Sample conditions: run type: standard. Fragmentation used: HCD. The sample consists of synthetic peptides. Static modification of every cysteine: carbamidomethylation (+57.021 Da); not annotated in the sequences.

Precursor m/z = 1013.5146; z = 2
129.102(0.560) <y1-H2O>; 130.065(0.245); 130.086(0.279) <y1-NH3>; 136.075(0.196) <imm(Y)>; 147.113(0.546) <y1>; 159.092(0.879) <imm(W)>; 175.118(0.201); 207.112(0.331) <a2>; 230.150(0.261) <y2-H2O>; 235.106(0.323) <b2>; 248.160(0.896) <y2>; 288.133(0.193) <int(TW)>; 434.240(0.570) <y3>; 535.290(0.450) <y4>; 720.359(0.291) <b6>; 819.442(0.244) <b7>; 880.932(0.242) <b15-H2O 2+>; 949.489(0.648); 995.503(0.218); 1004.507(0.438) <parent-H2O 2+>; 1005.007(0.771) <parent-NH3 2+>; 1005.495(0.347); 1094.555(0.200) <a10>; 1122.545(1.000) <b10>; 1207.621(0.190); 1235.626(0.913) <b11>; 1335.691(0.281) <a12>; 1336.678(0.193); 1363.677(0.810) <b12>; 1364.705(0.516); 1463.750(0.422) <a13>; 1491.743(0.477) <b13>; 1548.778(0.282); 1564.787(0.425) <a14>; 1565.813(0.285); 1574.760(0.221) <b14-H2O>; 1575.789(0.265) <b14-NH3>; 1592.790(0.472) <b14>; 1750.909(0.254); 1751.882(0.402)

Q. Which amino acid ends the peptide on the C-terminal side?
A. That is lysine (K).

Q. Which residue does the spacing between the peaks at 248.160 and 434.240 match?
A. The match is tryptophan (W): gap 186.080, residue mass 186.079.

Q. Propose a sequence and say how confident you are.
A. {"AYESIRVSSELQQTWTK": "almost certain, 99%"}